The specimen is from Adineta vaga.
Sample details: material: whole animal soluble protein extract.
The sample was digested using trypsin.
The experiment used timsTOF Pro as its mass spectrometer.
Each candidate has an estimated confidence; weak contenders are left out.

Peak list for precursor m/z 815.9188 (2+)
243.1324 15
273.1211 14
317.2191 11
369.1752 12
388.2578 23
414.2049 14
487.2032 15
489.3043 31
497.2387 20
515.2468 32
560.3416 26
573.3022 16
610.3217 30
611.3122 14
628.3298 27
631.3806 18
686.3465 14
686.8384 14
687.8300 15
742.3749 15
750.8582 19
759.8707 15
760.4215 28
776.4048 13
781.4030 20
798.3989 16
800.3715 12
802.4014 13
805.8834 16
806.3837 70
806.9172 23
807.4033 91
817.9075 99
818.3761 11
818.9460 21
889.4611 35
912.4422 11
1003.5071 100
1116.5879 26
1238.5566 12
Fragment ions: 243.13 is b_2; 273.12 is int(GNT); 317.22 is y_3; 388.26 is y_4; 489.30 is y_5; 497.24 is b_5-H2O; 515.25 is b_5; 560.34 is y_6; 610.32 is b_6-H2O; 628.33 is b_6; 631.38 is y_7; 686.35 is y_14-NH3^2; 742.37 is b_7; 750.86 is y_15-NH3^2; 760.42 is y_8; 806.92 is precursor-H2O^2; 807.40 is precursor-NH3^2; 889.46 is y_9; 1003.51 is y_10; 1116.59 is y_11
Suggested sequence: LEGNTINEEAATAIGK
Est. probability: 99%
Precursor error: +1.3 ppm | Intensity explained: 58% | Bonds covered: 10 of 15 | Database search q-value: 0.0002 | Precursor neutral mass: 1629.823 Da | Order not shown by the fragments: L1-E2, G3-T5, I14-K16